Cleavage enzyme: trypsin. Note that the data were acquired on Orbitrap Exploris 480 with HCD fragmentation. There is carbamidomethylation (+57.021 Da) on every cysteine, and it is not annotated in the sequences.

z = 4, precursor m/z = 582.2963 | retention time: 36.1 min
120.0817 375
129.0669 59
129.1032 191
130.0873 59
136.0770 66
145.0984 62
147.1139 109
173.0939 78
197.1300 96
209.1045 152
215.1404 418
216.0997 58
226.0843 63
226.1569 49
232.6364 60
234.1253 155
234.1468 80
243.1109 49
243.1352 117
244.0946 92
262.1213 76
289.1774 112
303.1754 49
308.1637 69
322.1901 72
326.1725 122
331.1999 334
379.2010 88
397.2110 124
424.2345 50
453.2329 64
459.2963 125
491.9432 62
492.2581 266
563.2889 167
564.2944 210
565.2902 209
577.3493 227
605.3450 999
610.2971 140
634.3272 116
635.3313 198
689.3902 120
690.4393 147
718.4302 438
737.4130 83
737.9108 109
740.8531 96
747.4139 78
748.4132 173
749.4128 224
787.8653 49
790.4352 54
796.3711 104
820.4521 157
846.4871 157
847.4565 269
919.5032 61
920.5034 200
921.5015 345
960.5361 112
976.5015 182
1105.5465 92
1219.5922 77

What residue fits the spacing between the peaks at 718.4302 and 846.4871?
Subtraction gives 128.0569, which matches the residue mass of glutamine (Q) (128.0586).

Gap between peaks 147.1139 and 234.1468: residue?
Difference 87.0329, in line with serine (S) (residue mass 87.0320).

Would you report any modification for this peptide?
The answer is no.

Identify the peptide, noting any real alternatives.
TRAYLLQNFNEEGTTEKPSK (99%)

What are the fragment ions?
605.3450,b5
718.4302,b6
120.0817,immonium F
331.1999,y3
847.4565,y8
492.2581,b4
577.3493,a5
129.1032,y1-H2O
976.5015,y9
846.4871,b7
234.1253,internal NF-CO
690.4393,a6
610.2971,y11^2+
459.2963,y4
326.1725,y9^3+
689.3902,y6
960.5361,b8
147.1139,y1
796.3711,y14-NH3^2+
740.8531,y13^2+
1105.5465,y10
244.0946,internal NE
234.1468,y2
1219.5922,y11
262.1213,internal NF
136.0770,immonium Y
226.0843,internal NE-H2O
130.0873,y1-NH3
216.0997,internal NE-CO
790.4352,y7
424.2345,y8^2+
226.1569,internal KP
303.1754,b5^2+
243.1109,internal QN

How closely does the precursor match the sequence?
The deviation from the calculated m/z of 582.2973 is -1.7 ppm.

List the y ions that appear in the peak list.
y1, y2, y3, y4, y6, y7, y8, y9, y10, y11 and y13.

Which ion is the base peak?
The peak at m/z 605.3450 is b5: the first 5 residues (TRAYL), charge 1+.